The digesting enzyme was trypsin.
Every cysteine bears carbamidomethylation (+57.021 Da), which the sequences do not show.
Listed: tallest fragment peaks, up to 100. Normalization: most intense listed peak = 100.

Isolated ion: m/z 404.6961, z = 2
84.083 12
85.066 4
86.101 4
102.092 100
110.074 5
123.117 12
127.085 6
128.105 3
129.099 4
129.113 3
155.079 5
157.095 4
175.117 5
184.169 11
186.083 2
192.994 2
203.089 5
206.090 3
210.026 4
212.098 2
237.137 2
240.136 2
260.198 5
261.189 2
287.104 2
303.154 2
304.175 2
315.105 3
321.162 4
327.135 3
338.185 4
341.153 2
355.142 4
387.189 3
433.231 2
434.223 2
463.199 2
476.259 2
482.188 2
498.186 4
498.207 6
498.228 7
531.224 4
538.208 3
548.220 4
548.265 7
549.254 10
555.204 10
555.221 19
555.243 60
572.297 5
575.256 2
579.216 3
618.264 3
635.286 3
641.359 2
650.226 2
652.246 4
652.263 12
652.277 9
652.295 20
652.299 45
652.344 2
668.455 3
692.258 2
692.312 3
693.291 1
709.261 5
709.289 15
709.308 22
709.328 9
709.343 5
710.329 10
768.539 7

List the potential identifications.
  VGPGCYR (confidence 99%)

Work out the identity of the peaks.
a(2)+ 129.099 | immonium R 129.113 | b(2)+ 157.095 | y(1)+ 175.117 | y(2)-NH3+ 321.162 | y(2)+ 338.185 | y(3)+ 498.207 | y(4)-NH3+ 538.208 | y(4)+ 555.243 | y(5)-NH3+ 635.286 | y(5)+ 652.295 | y(6)-NH3+ 692.258 | y(6)+ 709.308

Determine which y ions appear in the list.
y1, y2, y3, y4, y5 and y6.

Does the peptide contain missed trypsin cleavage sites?
Zero.

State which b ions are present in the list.
b2.